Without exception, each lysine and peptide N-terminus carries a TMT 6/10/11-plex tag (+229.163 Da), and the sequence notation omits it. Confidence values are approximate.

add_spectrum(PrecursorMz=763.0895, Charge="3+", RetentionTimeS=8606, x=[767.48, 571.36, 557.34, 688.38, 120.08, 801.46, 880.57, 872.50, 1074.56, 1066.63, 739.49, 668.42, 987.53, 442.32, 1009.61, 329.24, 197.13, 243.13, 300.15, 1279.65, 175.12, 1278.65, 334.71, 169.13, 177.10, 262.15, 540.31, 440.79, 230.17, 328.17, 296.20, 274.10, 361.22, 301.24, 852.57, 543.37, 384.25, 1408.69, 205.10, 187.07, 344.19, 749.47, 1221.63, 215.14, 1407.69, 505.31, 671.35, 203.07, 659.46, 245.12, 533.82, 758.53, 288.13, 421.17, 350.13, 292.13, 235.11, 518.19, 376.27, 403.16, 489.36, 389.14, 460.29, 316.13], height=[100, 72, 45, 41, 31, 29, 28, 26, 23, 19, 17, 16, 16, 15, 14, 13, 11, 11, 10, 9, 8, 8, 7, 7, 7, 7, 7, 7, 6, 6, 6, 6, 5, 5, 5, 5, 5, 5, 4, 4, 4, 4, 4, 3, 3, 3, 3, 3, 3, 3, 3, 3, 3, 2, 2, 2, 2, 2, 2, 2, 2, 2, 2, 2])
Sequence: VLEPVIEGFSDAIMPVVSR
Confidence in the match: 0.99
Mods: only the fixed ones; Intensity explained: 94%; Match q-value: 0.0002; Species: Drosophila melanogaster; Stretches of unproven order: none
Peak annotations: 175.12 = y1; 262.15 = y2; 361.22 = y3; 460.29 = y4; 557.34 = y5; 688.38 = y6; 801.46 = y7; 872.50 = y8; 987.53 = y9; 1074.56 = y10; 1221.63 = y11; 1278.65 = y12; 1407.69 = y13; 329.24 = b1; 442.32 = b2; 571.36 = b3; 668.42 = b4; 767.48 = b5; 880.57 = b6; 1009.61 = b7; 1066.63 = b8; 245.12 = y2-NH3; 344.19 = y3-NH3; 540.31 = y5-NH3; 671.35 = y6-NH3; 749.47 = b5-H2O; 301.24 = a1; 543.37 = a3; 739.49 = a5; 852.57 = a6; 169.13 = internal PV-CO; 177.10 = internal GF-CO; 187.07 = internal EG; 197.13 = internal PV; 203.07 = internal SD; 205.10 = internal GF; 215.14 = internal LE-CO; 235.11 = internal FS; 243.13 = internal LE; 274.10 = internal SDA; 292.13 = internal GFS; 296.20 = internal PVV; 300.15 = internal IEG; 328.17 = internal MPV; 350.13 = internal FSD; 421.17 = internal EGFS; 120.08 = imm. F; 230.17 = intact tag; 1279.65 = y12 isotope; 1408.69 = y13 isotope

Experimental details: Sample from Drosophila melanogaster. Conditions of this sample: run type: fraction series; strain: w1118; material: thorax (skeletal muscle), male; mixed conditions: age 1 week and 8 weeks; fraction: 2. Proteins were proteolysed with trypsin. Which instrument and fragmentation? Orbitrap Fusion and HCD.